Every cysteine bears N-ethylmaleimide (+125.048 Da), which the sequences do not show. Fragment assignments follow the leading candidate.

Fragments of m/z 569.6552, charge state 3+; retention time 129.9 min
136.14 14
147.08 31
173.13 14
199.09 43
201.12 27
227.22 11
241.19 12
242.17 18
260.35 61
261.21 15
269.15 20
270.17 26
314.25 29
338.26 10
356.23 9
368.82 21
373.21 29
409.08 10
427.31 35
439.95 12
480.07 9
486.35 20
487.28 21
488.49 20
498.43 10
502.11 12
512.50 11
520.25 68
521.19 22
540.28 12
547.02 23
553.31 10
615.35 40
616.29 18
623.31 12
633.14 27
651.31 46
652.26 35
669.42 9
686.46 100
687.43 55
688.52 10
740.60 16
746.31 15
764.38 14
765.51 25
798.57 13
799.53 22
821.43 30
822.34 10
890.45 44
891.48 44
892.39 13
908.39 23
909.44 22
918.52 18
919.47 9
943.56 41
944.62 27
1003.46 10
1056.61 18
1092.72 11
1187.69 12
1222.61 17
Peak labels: 147.08 = y1; 199.09 = b2; 242.17 = y2-H2O or a3; 260.35 = y2; 270.17 = b3; 356.23 = y3-NH3; 373.21 = y3; 486.35 = y4; 520.25 = b5; 521.19 = b5 iso1; 547.02 = b11++; 615.35 = y5; 616.29 = y5 iso1; 623.31 = a6; 651.31 = b6; 669.42 = y6-NH3; 686.46 = y6; 687.43 = y6 iso1; 764.38 = b7; 799.53 = y7; 821.43 = b8; 822.34 = b8 iso1; 890.45 = b9-H2O; 908.39 = b9; 943.56 = y9; 944.62 = y9 iso1; 1003.46 = b10-H2O; 1056.61 = y10; 1187.69 = y11
Best hit: [Delta:H(2)C(2)]-DGALHMIGSLAEILLK (80%)
Precursor neutral mass: 1705.944 Da

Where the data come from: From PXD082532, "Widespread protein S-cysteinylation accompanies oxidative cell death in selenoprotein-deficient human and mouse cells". Organisms in this study: Homo sapiens and Mus musculus. The proteins had been digested by trypsin. Data were collected with HCD fragmentation on Orbitrap Fusion Lumos. Fragment m/z values are accurate only to about 0.5.